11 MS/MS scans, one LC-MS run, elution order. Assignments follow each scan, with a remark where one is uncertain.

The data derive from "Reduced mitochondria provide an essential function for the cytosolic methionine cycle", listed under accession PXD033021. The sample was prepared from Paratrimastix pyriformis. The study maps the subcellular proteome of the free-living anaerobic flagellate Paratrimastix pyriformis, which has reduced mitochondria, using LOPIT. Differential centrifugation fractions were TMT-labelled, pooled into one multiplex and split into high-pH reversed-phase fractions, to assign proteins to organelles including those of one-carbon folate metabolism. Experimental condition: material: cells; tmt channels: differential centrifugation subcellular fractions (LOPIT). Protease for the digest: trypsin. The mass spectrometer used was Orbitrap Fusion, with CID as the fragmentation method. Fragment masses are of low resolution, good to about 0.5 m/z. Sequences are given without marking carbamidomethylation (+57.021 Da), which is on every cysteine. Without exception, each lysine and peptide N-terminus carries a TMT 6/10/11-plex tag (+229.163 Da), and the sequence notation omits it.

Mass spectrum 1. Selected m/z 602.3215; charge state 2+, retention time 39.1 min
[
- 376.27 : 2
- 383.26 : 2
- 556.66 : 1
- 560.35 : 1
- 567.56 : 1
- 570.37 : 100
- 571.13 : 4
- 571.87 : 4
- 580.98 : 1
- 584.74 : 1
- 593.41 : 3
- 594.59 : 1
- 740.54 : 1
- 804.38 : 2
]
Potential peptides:
#1 EVAAGM[+15.9949]PQR, 0.60
Measured neutral mass: 1202.628 Da
Ions assigned: 593.41 -> prec-H2O^2, 804.38 -> b6

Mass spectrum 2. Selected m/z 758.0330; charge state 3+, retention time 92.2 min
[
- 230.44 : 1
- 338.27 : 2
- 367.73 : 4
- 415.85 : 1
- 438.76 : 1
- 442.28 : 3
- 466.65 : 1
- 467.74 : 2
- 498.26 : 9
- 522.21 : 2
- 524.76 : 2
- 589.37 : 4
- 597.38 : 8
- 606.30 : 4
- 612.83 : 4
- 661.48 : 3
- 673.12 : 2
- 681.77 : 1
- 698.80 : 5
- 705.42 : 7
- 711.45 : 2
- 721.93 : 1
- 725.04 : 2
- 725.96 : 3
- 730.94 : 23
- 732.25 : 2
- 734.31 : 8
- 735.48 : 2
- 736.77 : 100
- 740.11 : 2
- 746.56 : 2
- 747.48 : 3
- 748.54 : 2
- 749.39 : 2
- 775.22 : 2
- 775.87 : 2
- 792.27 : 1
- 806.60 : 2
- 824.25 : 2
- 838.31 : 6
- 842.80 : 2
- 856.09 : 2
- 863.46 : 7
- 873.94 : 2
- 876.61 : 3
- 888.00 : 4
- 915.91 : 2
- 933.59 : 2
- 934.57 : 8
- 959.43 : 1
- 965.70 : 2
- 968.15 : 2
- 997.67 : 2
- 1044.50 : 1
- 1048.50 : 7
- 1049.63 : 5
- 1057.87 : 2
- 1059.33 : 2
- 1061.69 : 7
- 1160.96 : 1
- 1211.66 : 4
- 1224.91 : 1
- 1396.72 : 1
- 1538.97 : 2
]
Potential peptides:
#1 LVM[+15.9949]WTGQYNAEHVCYR, 0.99
Measured neutral mass: 2271.077 Da
Order taken from the database: L1-V2, W4-T5, G6-Q7, Y15-R16
Ions assigned: 498.26 -> y3, 734.31 -> y5, 597.38 -> y4, 934.57 -> y7, 1048.50 -> y8, 705.42 -> b10^2, 863.46 -> y6, 1061.69 -> b7, 698.80 -> y11^2, 888.00 -> b13^2, 1211.66 -> y9, 606.30 -> y9^2, 589.37 -> b3, 367.73 -> y5^2, 612.83 -> b8^2, 876.61 -> b5, 747.48 -> a4, 442.28 -> b2, 735.48 -> y5 M+1, 524.76 -> y8^2, 968.15 -> b14^2, 1396.72 -> y11

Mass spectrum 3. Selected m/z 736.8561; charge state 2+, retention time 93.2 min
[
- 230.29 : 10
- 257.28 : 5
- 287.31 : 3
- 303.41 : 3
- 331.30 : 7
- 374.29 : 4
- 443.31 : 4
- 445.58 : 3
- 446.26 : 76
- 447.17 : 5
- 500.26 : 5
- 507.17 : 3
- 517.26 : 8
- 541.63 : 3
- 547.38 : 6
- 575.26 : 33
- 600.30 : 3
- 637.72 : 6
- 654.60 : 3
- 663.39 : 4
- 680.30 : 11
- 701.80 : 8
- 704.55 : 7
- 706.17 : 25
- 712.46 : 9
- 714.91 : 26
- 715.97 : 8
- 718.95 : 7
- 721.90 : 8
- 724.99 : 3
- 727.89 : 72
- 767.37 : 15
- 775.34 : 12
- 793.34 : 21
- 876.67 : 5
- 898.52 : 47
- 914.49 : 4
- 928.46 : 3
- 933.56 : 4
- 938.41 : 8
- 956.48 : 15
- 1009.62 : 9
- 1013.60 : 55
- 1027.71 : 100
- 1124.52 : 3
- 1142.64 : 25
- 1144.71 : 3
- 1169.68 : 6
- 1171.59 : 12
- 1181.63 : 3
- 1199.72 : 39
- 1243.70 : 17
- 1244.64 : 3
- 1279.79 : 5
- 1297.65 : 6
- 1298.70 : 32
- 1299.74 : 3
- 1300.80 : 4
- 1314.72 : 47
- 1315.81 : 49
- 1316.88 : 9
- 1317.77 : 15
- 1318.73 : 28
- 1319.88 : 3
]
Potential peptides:
#1 TDEMSYGWVR, 0.99
Measured neutral mass: 1471.698 Da
Order taken from the database: none
Ions assigned: 1027.71 -> y8, 446.26 -> b2, 727.89 -> prec-H2O^2, 1013.60 -> b7, 898.52 -> y7, 1199.72 -> b8, 575.26 -> b3, 1298.70 -> b9, 1142.64 -> y9, 706.17 -> b4, 793.34 -> b5, 956.48 -> b6, 767.37 -> y6, 1171.59 -> a8, 775.34 -> b5-H2O, 680.30 -> y5, 1009.62 -> y8-H2O, 938.41 -> b6-H2O, 517.26 -> y4, 331.30 -> b1, 547.38 -> a3, 257.28 -> y2-NH3, 447.17 -> b2 M+1, 500.26 -> y4-NH3, 663.39 -> y5-NH3, 443.31 -> y3-NH3, 303.41 -> a1, 928.46 -> a6, 1181.63 -> b8-H2O, 1299.74 -> b9 M+1, 1124.52 -> y9-H2O

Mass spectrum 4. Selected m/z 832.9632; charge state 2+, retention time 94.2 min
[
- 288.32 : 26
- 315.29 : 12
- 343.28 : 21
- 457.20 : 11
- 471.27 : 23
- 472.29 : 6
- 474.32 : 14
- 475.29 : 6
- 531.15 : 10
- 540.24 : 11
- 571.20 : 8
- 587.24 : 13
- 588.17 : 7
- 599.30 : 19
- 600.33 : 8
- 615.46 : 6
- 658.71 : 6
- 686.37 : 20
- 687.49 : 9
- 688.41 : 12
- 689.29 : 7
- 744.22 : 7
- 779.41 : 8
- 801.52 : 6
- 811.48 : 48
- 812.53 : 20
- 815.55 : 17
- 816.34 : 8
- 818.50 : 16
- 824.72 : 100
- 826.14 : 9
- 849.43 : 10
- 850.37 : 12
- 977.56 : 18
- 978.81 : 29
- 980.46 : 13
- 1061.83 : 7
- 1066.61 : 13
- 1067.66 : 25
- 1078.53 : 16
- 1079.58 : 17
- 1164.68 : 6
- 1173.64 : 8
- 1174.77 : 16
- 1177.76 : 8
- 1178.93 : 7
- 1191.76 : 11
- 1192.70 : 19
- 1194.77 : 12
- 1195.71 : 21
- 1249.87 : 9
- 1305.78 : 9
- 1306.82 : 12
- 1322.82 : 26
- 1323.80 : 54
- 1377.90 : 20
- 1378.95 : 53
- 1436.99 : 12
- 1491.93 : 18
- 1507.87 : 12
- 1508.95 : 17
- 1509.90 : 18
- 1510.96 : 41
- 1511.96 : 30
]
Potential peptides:
#1 LQQSYQTIGELR, 0.99
Measured neutral mass: 1663.912 Da
Order taken from the database: G9-E10, L11-R12
Ions assigned: 1322.82 -> y11, 288.32 -> y2, 471.27 -> b2, 343.28 -> b1, 686.37 -> b4, 1377.90 -> b10, 599.30 -> b3, 977.56 -> b6, 1078.53 -> b7, 1174.77 -> b8-NH3, 474.32 -> y4, 1066.61 -> y9, 587.24 -> y5, 688.41 -> y6, 315.29 -> a1, 1194.77 -> y10, 457.20 -> y4-NH3, 1191.76 -> b8, 849.43 -> b5, 687.49 -> b4 M+1, 600.33 -> b3 M+1, 1173.64 -> b8-H2O, 1177.76 -> y10-NH3, 571.20 -> a3, 689.29 -> y6 M+1, 472.29 -> b2 M+1, 475.29 -> y4 M+1

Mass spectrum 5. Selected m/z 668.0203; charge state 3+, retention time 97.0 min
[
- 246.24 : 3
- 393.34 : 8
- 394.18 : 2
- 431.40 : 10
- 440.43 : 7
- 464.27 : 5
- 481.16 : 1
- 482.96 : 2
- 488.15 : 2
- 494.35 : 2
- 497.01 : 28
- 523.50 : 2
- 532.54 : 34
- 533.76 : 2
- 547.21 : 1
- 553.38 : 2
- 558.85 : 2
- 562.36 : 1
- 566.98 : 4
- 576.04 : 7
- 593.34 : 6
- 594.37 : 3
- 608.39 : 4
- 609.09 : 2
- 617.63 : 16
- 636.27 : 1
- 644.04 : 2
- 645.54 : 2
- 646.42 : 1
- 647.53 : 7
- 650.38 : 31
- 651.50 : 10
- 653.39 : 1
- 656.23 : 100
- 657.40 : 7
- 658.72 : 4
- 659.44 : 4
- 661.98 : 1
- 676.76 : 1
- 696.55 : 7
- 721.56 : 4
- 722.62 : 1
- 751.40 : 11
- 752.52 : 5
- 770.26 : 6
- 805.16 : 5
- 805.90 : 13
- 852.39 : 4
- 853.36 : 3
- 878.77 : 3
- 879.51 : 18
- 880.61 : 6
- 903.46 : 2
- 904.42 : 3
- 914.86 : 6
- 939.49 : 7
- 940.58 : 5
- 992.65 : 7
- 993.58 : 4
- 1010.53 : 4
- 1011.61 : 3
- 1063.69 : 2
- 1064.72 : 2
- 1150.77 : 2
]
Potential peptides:
#1 TYVQTGIASTTGEAFAR, 0.99
Measured neutral mass: 2001.039 Da
Order taken from the database: T1-Y2, V3-Q4, T5-G6, G12-E13, A16-R17
Ions assigned: 532.54 -> b8^2, 650.38 -> y6, 497.01 -> y10-H2O^2 or b7^2, 879.51 -> b6, 617.63 -> b10-H2O^2, 805.90 -> b14^2, 751.40 -> y7, 651.50 -> y6 M+1, 431.40 -> b6-H2O^2, 393.34 -> y3, 939.49 -> y9, 576.04 -> b9^2, 992.65 -> b7, 880.61 -> b6 M+1, 752.52 -> y7 M+1, 940.58 -> y9 M+1, 464.27 -> y4, 852.39 -> y8, 566.98 -> b9-H2O^2, 993.58 -> b7 M+1, 1010.53 -> y10, 721.56 -> b4, 246.24 -> y2, 1011.61 -> y10 M+1, 853.36 -> y8 M+1, 1063.69 -> b8, 1064.72 -> b8 M+1, 394.18 -> y3 M+1, 494.35 -> b2, 722.62 -> b4 M+1

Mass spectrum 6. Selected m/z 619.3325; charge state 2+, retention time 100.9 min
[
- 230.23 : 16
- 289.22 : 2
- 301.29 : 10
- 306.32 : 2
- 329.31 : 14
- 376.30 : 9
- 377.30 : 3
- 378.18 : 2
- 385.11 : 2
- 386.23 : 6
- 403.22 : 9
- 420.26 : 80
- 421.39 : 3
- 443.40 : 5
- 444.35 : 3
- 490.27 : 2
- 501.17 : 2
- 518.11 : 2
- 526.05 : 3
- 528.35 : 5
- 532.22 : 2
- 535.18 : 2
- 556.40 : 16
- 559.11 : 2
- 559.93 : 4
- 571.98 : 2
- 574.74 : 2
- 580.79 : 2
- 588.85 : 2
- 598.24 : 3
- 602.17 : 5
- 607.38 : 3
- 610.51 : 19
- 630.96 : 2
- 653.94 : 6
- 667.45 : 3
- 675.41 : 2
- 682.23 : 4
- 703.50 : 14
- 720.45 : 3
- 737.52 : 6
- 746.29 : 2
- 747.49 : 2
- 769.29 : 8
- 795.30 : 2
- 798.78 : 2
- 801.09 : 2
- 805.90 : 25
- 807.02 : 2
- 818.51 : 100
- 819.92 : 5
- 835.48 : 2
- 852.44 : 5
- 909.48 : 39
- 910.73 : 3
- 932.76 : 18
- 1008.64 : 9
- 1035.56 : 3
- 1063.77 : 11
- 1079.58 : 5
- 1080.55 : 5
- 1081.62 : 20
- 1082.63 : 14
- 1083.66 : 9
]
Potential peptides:
#1 VGGLFDNMR, 0.99
Measured neutral mass: 1236.650 Da
Order taken from the database: N7-M8
Ions assigned: 818.51 -> b6, 420.26 -> y3, 909.48 -> y8, 610.51 -> prec-H2O^2, 556.40 -> b4, 329.31 -> b1, 703.50 -> b5, 1063.77 -> b8, 301.29 -> a1, 403.22 -> y3-NH3, 386.23 -> b2, 852.44 -> y7, 443.40 -> b3, 421.39 -> y3 M+1, 1035.56 -> a8, 535.18 -> y4, 835.48 -> y7-NH3

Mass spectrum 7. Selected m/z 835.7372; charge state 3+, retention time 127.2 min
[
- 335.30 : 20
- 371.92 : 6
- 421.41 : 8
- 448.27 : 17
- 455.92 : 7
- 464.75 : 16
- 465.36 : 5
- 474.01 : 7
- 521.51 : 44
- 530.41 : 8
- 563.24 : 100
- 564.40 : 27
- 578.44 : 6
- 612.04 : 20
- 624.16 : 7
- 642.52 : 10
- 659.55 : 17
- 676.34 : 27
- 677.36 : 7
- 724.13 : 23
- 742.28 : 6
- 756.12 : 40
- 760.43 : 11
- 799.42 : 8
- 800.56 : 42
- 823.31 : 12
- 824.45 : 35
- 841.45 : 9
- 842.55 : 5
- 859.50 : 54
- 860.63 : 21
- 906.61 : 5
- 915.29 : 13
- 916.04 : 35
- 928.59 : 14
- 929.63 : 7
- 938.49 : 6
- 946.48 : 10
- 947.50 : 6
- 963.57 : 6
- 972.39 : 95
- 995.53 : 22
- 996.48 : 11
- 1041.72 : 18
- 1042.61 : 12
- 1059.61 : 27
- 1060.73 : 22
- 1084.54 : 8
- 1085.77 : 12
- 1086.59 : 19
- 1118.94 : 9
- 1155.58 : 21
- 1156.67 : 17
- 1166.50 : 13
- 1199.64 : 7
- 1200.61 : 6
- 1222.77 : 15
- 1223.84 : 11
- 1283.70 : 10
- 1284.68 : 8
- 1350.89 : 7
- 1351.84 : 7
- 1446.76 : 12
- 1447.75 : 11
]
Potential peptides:
#1 AAESATVSIYQCGDFIDLCR, 0.99
Measured neutral mass: 2504.190 Da
Order taken from the database: A1-T6, D14-F15
Ions assigned: 563.24 -> y4, 972.39 -> b16^2, 859.50 -> b7, 756.12 -> b12^2, 564.40 -> y4 M+1, 676.34 -> y5, 1059.61 -> b9, 724.13 -> y11^2, 1060.73 -> b9 M+1, 995.53 -> y8, 1155.58 -> y9, 860.63 -> b7 M+1, 335.30 -> y2, 612.04 -> b10^2, 1041.72 -> b9-H2O, 448.27 -> y3, 1156.67 -> y9 M+1, 1222.77 -> b10, 928.59 -> b8-H2O, 1166.50 -> b19^2, 1042.61 -> b9-H2O M+1, 1446.76 -> y11, 996.48 -> y8 M+1, 760.43 -> b6, 1223.84 -> b10 M+1, 1447.75 -> y11 M+1, 642.52 -> y10^2, 946.48 -> b8, 1283.70 -> y10, 530.41 -> b9^2, 1284.68 -> y10 M+1, 1350.89 -> b11, 929.63 -> b8-H2O M+1, 677.36 -> y5 M+1, 1351.84 -> b11 M+1, 947.50 -> b8 M+1, 578.44 -> y9^2, 938.49 -> y7, 906.61 -> b15-H2O^2

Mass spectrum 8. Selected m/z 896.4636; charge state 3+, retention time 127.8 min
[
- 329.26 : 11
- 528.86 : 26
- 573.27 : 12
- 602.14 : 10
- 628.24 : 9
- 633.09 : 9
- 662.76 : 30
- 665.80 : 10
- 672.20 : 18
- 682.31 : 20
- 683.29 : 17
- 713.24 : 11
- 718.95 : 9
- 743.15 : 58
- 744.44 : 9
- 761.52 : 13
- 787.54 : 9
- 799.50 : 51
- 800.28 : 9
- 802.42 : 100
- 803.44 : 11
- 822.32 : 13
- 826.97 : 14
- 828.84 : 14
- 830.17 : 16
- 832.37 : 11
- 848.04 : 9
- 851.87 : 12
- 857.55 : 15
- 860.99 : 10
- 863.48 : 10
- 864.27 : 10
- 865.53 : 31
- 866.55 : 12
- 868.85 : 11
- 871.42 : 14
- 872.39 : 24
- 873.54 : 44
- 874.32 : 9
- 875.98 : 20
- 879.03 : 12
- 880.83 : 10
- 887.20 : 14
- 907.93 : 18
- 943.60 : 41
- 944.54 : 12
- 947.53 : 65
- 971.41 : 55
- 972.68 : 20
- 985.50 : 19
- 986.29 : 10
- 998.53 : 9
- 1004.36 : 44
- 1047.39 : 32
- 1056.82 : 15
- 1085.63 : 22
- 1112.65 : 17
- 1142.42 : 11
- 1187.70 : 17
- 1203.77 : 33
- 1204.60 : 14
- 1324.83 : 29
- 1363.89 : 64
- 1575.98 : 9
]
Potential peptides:
#1 ALSDGALQAFCPDPAAAPGTTGLTR, 0.90
Measured neutral mass: 2686.369 Da
Order taken from the database: A1-A6, P12-D13, P14-A15, P18-R25
Ions assigned: 802.42 -> y8, 1363.89 -> b11, 743.15 -> y15^2, 873.54 -> y9, 943.60 -> b17^2, 1203.77 -> b10, 1324.83 -> y14, 872.39 -> b15^2, 972.68 -> y19^2, 985.50 -> b8, 907.93 -> b16^2, 1112.65 -> y12, 1056.82 -> b9, 857.55 -> b7, 1204.60 -> b10 M+1, 851.87 -> y17^2, 803.44 -> y8 M+1, 863.48 -> b15-H2O^2, 1575.98 -> b13, 744.44 -> b6, 998.53 -> y11-NH3

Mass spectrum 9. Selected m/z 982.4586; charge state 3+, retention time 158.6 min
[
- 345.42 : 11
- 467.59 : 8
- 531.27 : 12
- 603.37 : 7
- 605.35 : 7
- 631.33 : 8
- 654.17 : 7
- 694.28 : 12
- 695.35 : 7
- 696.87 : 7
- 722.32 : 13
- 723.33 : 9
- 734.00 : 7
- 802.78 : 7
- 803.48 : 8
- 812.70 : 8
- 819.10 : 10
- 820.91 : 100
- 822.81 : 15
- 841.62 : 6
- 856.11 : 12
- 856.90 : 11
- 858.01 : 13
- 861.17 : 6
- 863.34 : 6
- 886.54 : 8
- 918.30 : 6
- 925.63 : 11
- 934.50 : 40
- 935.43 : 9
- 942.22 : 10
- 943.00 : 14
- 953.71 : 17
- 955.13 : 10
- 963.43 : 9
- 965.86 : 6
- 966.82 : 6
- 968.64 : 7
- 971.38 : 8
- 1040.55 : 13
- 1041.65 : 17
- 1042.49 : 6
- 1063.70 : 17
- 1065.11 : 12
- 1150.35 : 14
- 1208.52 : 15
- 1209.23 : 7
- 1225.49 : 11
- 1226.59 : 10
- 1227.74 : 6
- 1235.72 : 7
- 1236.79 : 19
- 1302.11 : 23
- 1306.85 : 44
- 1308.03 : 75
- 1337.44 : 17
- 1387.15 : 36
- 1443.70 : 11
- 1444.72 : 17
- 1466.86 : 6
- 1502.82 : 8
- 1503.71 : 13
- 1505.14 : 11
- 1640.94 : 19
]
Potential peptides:
#1 DFLDTIEGDAPVGCWSMQYDAAVR, 0.99
Measured neutral mass: 2944.354 Da
Order taken from the database: D1-L3, D4-I6, G8-D9, P11-V12, G13-W15, S16-Y19, D20-R24
Ions assigned: 1306.85 -> b10, 934.50 -> b6, 953.71 -> b15^2 or y8, 1063.70 -> b7, 1208.52 -> b19^2 or y10-H2O, 722.32 -> y12^2, 1040.55 -> y9, 856.11 -> y15^2, 694.28 -> y6 or y11^2, 531.27 -> y5, 345.42 -> y3 or b1, 1443.70 -> y12, 942.22 -> y17^2, 935.43 -> b6 M+1, 1502.82 -> b12, 803.48 -> b5-H2O, 1235.72 -> b9, 605.35 -> b3

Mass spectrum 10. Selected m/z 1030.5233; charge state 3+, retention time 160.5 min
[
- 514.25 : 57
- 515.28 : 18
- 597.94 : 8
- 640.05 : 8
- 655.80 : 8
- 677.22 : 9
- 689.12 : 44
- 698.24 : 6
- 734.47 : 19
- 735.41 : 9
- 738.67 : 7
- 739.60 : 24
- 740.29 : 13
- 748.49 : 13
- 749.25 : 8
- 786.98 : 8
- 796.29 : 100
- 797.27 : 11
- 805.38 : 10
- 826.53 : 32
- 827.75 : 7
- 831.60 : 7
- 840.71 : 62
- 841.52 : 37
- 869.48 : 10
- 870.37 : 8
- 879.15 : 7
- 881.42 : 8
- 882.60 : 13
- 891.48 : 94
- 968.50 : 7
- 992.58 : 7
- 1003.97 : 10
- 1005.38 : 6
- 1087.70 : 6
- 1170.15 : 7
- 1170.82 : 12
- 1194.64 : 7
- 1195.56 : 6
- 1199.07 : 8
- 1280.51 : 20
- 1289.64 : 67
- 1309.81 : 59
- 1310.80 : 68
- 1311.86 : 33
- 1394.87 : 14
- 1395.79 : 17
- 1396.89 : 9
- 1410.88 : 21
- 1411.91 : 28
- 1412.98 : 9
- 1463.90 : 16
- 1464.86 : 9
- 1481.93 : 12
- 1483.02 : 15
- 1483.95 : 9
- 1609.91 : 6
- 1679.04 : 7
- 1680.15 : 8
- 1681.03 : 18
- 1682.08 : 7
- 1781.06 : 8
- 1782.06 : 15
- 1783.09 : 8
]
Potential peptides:
#1 GGGMM[+15.9949]FPSLATVTLATPETTFGYPEIR, 0.45
#2 GGGM[+15.9949]MFPSLATVTLATPETTFGYPEIR, 0.40
The fragments leave the site open.
Measured neutral mass: 3088.548 Da
Ions assigned, taking the likeliest candidate: 796.29 -> b14-H2O^2, 840.71 -> b15^2, 1309.81 -> y11, 514.25 -> y4, 826.53 -> b6, 739.60 -> b13-H2O^2, 1410.88 -> y12, 734.47 -> y6, 515.28 -> y4 M+1, 1463.90 -> y13-H2O, 1394.87 -> b12, 748.49 -> b13^2, 1481.93 -> y13, 805.38 -> b14^2, 1003.97 -> b18^2, 735.41 -> y6 M+1, 1464.86 -> y13-H2O M+1, 655.80 -> y11^2, 1781.06 -> b16, 1679.04 -> y15-NH3, 831.60 -> b15-H2O^2, 992.58 -> b8-H2O

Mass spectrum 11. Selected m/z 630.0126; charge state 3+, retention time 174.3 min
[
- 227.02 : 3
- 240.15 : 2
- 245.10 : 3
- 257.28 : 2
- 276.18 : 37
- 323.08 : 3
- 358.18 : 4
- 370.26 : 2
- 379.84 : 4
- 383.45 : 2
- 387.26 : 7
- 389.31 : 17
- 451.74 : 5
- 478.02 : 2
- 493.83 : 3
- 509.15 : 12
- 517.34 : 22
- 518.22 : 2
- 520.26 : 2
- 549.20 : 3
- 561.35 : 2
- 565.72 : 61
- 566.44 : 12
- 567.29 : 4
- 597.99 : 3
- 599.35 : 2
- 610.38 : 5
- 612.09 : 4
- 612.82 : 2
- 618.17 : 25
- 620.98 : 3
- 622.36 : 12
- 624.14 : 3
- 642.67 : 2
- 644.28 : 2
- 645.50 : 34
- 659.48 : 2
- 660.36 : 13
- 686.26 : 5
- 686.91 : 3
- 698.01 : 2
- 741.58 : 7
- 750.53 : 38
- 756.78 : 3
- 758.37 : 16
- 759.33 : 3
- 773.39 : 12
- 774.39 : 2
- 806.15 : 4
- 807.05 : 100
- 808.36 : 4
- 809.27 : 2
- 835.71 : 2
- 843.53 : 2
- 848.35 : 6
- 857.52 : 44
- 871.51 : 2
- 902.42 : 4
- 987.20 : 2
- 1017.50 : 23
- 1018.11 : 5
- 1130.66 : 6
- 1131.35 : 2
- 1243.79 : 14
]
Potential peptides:
#1 SDEVIEDLLQQLTR, 0.99
Measured neutral mass: 1887.016 Da
Order taken from the database: S1-E3
Ions assigned: 807.05 -> b12^2, 565.72 -> b8^2, 857.52 -> b13^2, 750.53 -> b11^2, 276.18 -> y2, 645.50 -> y5, 1017.50 -> b7, 517.34 -> y4, 389.31 -> y3, 758.37 -> y6, 1243.79 -> b9, 660.36 -> b4, 773.39 -> b5, 509.15 -> b7^2, 622.36 -> b9^2, 1130.66 -> b8, 379.84 -> y6^2, 902.42 -> b6, 759.33 -> y6 M+1, 493.83 -> y8^2, 774.39 -> b5 M+1, 871.51 -> y7, 518.22 -> y4 M+1, 561.35 -> b3